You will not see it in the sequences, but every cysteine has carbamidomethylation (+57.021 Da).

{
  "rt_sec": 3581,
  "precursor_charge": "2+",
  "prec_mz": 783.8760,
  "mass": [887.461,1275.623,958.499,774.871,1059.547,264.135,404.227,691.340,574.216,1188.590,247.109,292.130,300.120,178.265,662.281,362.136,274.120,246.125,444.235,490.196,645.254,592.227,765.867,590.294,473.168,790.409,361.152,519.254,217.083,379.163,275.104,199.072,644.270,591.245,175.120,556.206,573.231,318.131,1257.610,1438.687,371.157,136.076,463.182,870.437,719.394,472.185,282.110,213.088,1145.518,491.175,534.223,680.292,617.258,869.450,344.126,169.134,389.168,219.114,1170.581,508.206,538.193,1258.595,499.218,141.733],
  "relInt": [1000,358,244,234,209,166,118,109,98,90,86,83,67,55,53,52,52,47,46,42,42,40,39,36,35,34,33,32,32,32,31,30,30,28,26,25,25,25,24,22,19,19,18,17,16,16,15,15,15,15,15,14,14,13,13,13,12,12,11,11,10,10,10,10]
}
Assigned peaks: 175.120 is y1; 404.227 is y4; 519.254 is y5; 590.294 is y6; 691.340 is y7; 790.409 is y8; 887.461 is y9; 444.235 is y9(2+); 958.499 is y10; 1059.547 is y11; 1188.590 is y12; 1275.623 is y13; 1438.687 is y14; 292.130 is b2; 379.163 is b3; 508.206 is b4; 680.292 is b6; 869.450 is y9-H2O; 870.437 is y9-NH3; 1170.581 is y12-H2O; 1257.610 is y13-H2O; 1258.595 is y13-NH3; 274.120 is b2-H2O; 275.104 is b2-NH3; 361.152 is b3-H2O; 362.136 is b3-NH3; 490.196 is b4-H2O; 491.175 is b4-NH3; 591.245 is b5-H2O; 592.227 is b5-NH3; 662.281 is b6-H2O; 1145.518 is b11-H2O; 264.135 is a2; 774.871 is precursor-H2O(2+); 199.072 is internal SE-H2O; 217.083 is internal SE; 300.120 is internal SET-H2O; 318.131 is internal SET; 389.168 is internal SETA; 136.076 is Imm-Y
Likeliest peptide: QYSETAPVTADASAR (0.99)
PTMs: none
Precursor mass error: +3.4 ppm
Share of listed intensity explained: 84%
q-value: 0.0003
Protein match: Hypothetical conserved protein (RHE_CH03343, Q2K4Y0)

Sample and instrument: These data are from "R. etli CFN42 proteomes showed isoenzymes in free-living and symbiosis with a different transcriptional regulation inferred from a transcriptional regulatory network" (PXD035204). Taxonomy: Rhizobium etli CFN 42. Cells lysed in urea/CHAPS, reduced, alkylated with IAA, ethanol-precipitated, lysines chemically acetylated, trypsin-digested, SDC removed; nano-LC-MS/MS on Orbitrap, MaxQuant label-free identification. Recorded for this sample: strain: CFN42; material: bacteroids from root nodules; setting: symbiosis with Phaseolus vulgaris; time: 18 days post-inoculation. The peptides result from digestion with trypsin. The peptide ions were fragmented by HCD; the mass spectrometer was LTQ.